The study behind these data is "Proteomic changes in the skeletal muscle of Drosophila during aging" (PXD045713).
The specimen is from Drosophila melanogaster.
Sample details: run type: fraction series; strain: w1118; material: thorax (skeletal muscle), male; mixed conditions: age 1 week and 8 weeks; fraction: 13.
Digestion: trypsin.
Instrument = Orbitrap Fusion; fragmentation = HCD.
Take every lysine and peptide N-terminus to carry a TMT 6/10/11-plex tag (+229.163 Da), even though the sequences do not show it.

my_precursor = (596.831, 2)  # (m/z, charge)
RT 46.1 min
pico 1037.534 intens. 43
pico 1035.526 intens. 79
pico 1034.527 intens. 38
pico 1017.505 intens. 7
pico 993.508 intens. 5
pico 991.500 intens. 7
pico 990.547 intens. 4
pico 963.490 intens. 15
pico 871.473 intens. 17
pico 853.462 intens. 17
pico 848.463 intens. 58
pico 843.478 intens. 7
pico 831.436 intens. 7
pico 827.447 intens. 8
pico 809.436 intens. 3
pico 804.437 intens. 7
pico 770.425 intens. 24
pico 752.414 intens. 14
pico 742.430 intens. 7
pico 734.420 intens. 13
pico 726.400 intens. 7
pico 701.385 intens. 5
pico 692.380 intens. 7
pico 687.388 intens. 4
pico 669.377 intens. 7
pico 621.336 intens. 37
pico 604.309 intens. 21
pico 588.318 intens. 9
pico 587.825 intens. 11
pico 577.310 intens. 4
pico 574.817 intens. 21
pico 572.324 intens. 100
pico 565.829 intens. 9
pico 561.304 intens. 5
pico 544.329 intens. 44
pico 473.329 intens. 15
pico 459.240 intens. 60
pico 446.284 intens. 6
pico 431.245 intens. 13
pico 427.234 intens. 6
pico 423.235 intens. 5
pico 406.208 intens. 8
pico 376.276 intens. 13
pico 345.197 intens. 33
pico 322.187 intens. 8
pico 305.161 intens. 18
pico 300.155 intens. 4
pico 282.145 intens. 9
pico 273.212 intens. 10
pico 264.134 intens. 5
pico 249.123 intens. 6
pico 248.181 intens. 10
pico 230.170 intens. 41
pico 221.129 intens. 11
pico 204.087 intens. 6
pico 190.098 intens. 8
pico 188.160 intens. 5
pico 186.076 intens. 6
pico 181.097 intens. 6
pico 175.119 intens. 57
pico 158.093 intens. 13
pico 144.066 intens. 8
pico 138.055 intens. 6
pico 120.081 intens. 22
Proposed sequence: DNLPTTFR
Certainty: 99%
PTMs: only the fixed ones
Monoisotopic mass: 1191.6451 Da
Bond coverage: 7 of 7
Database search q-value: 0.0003
Measured neutral mass: 1191.647 Da
Labelled peaks: 572.324: b3, 459.240: b2, 848.463: y7, 175.119: y1, 544.329: a3, 230.170: whole tag, 621.336: y5, 345.197: b1, 770.425: b5, 120.081: Imm-F, 604.309: y5-NH3, 305.161: y2-NH3, 871.473: b6, 853.462: b6-H2O, 752.414: b5-H2O, 158.093: y1-NH3, 734.420: y6, 431.245: a2, 587.825: precursor-H2O 2+, 221.129: int(TF-CO), 588.318: precursor-NH3 2+, 282.145: int(PTT-H2O), 406.208: y3-NH3, 322.187: y2, 742.430: a5, 843.478: a6, 669.377: b4, 831.436: y7-NH3, 249.123: int(TF), 423.235: y3, 300.155: int(PTT)